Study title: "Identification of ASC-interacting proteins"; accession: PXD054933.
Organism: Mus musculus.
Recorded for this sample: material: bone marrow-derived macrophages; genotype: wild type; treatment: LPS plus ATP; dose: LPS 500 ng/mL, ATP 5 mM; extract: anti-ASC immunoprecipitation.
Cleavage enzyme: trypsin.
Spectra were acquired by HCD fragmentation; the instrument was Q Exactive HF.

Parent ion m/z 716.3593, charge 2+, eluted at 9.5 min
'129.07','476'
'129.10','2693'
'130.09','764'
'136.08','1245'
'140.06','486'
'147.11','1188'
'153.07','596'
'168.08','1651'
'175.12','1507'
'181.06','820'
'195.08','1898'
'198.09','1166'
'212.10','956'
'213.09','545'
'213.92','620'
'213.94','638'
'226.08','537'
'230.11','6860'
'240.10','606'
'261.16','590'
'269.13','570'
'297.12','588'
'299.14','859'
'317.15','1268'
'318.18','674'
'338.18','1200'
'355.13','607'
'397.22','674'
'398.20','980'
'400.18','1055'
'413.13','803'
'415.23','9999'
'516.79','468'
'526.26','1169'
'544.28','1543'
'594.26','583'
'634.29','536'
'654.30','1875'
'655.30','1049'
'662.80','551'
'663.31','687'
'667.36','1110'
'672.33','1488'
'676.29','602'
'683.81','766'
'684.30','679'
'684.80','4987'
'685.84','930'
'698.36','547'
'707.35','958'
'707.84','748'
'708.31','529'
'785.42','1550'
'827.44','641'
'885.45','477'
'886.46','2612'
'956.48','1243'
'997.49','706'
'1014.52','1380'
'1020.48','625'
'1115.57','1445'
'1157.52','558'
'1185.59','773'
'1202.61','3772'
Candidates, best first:
  TQSTQTLQEPGNK (0.99)
Modifications: none
Chemical formula: C58H98N18O24
Precursor mass error: +2.7 ppm
Order taken from the database: T1-Q2
Marked peaks: 129.10 = y1-H2O, 130.09 = y1-NH3, 147.11 = y1, 212.10 = b2-H2O, 213.09 = b2-NH3, 230.11 = b2, 261.16 = y2, 269.13 = PGN internal, 299.14 = b3-H2O, 317.15 = b3, 318.18 = y3, 397.22 = y4-H2O, 398.20 = y4-NH3, 400.18 = b4-H2O, 415.23 = y4, 526.26 = y5-H2O, 544.28 = y5, 655.30 = y6-NH3, 672.33 = y6, 707.35 = parent-H2O^2+, 785.42 = y7, 886.46 = y8, 997.49 = y9-NH3, 1014.52 = y9, 1115.57 = y10, 1202.61 = y11